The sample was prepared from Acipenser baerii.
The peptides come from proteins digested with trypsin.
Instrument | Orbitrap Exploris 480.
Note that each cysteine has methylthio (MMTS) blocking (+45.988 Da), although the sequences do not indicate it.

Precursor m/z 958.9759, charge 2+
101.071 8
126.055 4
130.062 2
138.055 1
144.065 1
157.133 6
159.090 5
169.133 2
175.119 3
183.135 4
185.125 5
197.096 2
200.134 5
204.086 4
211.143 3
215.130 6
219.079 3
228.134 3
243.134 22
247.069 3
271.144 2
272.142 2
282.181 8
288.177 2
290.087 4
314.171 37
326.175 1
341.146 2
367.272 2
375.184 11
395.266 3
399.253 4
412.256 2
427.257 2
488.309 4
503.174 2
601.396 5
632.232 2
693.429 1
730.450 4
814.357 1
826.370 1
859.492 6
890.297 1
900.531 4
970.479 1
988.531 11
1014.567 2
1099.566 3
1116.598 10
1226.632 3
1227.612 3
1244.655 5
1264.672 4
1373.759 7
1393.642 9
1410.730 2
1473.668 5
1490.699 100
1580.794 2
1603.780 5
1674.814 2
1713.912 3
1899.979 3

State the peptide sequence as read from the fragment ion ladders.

Precursor neutral mass is 1915.937 Da (m/z 958.9759, charge state 2+).

y ions in order from the C-terminus, measured from water plus a proton (19.018):
y1 175.119: +156.101 = R
y 601.396: +426.277 = residues left unassigned
y 730.450: +129.054 = E
y 859.492: +129.042 = E
y 988.531: +129.039 = E
y 1116.598: +128.067 = Q
y 1244.655: +128.057 = Q
y 1393.642: +148.987 = C(+45.99)
y 1490.699: +97.057 = P
y 1603.780: +113.081 = L/I
y 1674.814: +71.034 = A
Whole peptide (MH+) minus the last y ion: 242.13 = possibly E + L/I, or K + N (order not shown)

Starting from a proton (1.007), the b series reads from the N-terminus:
b2 243.134: +242.127 = possibly E + L/I, or K + N (order not shown)
b3 314.171: +71.037 = A
b4 427.257: +113.086 = L/I

Result: <gap 242.127>ALPCQQEEE<gap 426.277>R, incomplete where a mass is shown. Any L could be I.

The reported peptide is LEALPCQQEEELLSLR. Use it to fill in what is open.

242.127: LE, 242.127 by calculation
426.277: LLSL, 426.284 by calculation
The whole peptide comes to 1915.938 Da, against 1915.937 measured.

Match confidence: 99%
Peak annotations:
175.119 → y1
601.396 → y5
730.450 → y6
859.492 → y7
988.531 → y8
1116.598 → y9
1244.655 → y10
1393.642 → y11
1490.699 → y12
1603.780 → y13
1674.814 → y14
243.134 → b2
314.171 → b3
427.257 → b4
1099.566 → y9-NH3
1226.632 → y10-H2O
1227.612 → y10-NH3
1473.668 → y12-NH3
211.143 → int. LP
282.181 → int. ALP
503.174 → int. PCQQ
101.071 → immonium Q